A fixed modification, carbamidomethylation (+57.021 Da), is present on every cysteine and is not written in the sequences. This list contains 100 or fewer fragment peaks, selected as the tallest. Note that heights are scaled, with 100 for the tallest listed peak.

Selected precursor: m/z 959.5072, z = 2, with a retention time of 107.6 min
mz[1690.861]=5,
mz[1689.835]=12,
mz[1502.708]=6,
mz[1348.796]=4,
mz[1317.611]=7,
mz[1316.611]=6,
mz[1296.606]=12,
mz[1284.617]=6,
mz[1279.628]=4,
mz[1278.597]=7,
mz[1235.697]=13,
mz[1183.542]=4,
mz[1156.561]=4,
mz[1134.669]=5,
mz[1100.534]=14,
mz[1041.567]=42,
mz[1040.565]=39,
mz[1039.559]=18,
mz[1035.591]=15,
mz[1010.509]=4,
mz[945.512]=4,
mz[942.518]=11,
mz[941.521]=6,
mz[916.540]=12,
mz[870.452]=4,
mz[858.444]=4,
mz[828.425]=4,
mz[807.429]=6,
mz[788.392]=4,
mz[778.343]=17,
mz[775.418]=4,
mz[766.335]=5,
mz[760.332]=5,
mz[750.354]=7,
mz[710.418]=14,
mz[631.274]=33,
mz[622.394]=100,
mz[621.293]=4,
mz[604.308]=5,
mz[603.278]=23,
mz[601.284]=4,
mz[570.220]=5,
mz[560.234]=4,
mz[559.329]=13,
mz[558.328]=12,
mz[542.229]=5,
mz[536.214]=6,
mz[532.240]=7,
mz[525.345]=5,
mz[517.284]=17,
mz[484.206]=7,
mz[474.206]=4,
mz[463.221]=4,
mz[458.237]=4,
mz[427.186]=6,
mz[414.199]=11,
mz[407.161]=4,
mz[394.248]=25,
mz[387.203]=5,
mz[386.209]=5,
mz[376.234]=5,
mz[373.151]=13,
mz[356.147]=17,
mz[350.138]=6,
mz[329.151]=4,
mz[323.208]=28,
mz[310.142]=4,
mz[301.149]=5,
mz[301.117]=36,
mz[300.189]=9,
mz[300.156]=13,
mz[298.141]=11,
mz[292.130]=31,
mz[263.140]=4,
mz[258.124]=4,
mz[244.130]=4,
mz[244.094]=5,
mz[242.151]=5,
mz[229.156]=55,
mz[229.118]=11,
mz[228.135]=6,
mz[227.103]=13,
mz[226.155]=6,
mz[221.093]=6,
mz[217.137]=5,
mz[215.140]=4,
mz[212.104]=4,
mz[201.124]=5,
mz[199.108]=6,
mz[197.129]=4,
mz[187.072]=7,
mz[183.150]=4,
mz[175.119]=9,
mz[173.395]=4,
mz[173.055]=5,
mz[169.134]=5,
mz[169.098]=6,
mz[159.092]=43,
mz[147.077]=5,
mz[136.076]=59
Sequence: YGYGELTVGDQLPPKAPL
Probability correct: 0.99
PTMs: none; Molecular formula: C89H136N20O27; Calculated monoisotopic mass: 1916.9884 Da; Precursor mass error: +6.0 ppm; Matched intensity: 40%; Bond coverage: 10 of 17; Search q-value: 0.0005; Protein: peptidylprolyl isomerase (NEMVEDRAFT_v1g162983, A7RUV7); Location: 112-129; Organism: Nematostella vectensis; Cleavage: one end was not made by the enzyme; Order taken from the database: Y1-G2, Y3-E5, G9-Q11, P14-K15, P17-L18
Annotation: 136.076 = Imm-Y, 221.093 = b2, 229.156 = y2, 300.156 = int GEL, 300.189 = y3, 301.117 = int GDQ, 323.208 = int PPK, 350.138 = int YGE, 394.248 = int PPKA, 407.161 = int GYGE, 414.199 = int GDQL, 463.221 = int YGEL, 525.345 = y5, 542.229 = a5, 570.220 = b5, 622.394 = y6, 766.335 = b7-18, 1035.591 = y10, 1134.669 = y11, 1183.542 = b11, 1235.697 = y12, 1278.597 = b12-18, 1296.606 = b12, 1348.796 = y13, 1689.835 = b16

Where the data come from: Biological source: Nematostella vectensis. Experimental condition: material: whole polyps (3 females pooled); strain: North Carolina population; treatment: control (20 °C, normal conditions). The protease used was trypsin. Which instrument and fragmentation? Q Exactive and HCD.